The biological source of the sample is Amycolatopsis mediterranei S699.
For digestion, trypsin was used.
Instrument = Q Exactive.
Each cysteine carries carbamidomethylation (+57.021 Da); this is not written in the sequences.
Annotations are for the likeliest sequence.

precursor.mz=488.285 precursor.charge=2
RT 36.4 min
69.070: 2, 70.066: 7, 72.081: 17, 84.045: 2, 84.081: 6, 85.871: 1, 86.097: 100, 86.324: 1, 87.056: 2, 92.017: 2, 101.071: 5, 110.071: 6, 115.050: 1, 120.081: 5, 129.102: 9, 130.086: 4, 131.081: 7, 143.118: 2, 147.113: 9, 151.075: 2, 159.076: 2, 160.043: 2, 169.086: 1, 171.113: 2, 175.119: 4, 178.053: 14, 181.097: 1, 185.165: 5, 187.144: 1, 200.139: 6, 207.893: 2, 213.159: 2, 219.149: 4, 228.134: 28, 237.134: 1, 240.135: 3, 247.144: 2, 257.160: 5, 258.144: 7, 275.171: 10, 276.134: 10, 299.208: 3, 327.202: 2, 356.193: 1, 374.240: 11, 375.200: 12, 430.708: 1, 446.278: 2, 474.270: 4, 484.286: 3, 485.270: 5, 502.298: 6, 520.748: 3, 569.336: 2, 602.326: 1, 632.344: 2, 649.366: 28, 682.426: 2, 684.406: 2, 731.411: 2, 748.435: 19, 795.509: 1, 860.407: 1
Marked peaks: 147.113 = y1 +K; 275.171 = y2 +Q; 374.240 = y3 +V; 502.298 = y4 +Q; 649.366 = y5 +F; 748.435 = y6 +V; 115.050 = b2 +GG; 228.134 = b3 +I; 327.202 = b4 +V; 474.270 = b5 +F; 602.326 = b6 +Q; 129.102 = y1-H2O; 130.086 = y1-NH3; 257.160 = y2-H2O; 258.144 = y2-NH3; 484.286 = y4-H2O; 485.270 = y4-NH3; 632.344 = y5-NH3; 731.411 = y6-NH3; 87.056 = a2; 200.139 = a3; 299.208 = a4; 446.278 = a5; 143.118 = GI-CO internal; 171.113 = GI internal; 185.165 = IV-CO internal; 213.159 = IV internal; 219.149 = VF-CO internal; 247.144 = VF internal; 276.134 = FQ internal; 356.193 = QVQ internal; 375.200 = VFQ internal; 72.081 = immonium V; 84.045 = immonium Q-NH3; 84.081 = immonium K-NH3; 86.097 = immonium L/I; 101.071 = immonium Q; 120.081 = immonium F
Rank 1: GGIVFQVQK 0.99
Modifications: none
Elemental formula: C45H74N12O12
Explained intensity: 83%
Cleavages seen: 7 of 8
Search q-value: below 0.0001
Protein match: Signal recognition particle receptor FtsY (ftsY, A0A9R0U7E0)
Measured neutral mass: 974.555 Da